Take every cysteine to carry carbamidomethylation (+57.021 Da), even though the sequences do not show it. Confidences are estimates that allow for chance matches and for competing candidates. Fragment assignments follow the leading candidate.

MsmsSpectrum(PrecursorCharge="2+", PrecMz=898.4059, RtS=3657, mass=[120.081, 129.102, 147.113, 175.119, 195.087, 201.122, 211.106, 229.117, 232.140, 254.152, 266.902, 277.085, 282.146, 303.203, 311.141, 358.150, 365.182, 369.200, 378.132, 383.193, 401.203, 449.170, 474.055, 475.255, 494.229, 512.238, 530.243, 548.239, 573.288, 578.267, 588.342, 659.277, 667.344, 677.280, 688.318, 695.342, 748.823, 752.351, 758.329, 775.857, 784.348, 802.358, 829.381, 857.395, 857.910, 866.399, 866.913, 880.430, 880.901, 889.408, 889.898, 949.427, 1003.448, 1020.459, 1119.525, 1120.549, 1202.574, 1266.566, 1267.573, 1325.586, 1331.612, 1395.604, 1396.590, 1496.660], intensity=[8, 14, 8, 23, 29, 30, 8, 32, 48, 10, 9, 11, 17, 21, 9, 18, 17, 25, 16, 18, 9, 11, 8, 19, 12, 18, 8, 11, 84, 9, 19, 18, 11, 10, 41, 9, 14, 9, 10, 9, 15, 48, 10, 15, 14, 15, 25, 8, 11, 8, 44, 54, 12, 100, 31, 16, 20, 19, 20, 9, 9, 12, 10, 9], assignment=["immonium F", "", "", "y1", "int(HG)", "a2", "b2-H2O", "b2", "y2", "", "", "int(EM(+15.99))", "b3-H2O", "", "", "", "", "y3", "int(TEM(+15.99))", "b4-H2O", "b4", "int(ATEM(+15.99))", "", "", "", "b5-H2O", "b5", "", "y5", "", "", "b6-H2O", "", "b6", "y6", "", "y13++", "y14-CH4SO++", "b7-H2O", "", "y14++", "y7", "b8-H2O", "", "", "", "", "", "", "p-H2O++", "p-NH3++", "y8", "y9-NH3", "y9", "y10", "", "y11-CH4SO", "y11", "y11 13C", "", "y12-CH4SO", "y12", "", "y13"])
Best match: EVATEM(+15.99)VAFNN(+0.98)GFHGR
How sure: high, 99%
Competing matches: none found
Modified residues: oxidation on M6 and deamidation on N11
Order taken from the database: E1-V2, G12-F13

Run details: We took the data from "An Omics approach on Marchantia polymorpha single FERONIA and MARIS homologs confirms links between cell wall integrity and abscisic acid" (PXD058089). Taxonomy: Marchantia polymorpha. Sample conditions: run type: fraction series; material: thallus with rhizoids; pooled conditions: Tak-1, Tak-2, Mpfer-1, Mpmri-1; extract: strong cation exchange fractionation; fraction: SCX fraction 7. Proteins were subjected to digestion with trypsin. Measured on Q Exactive Plus (HCD).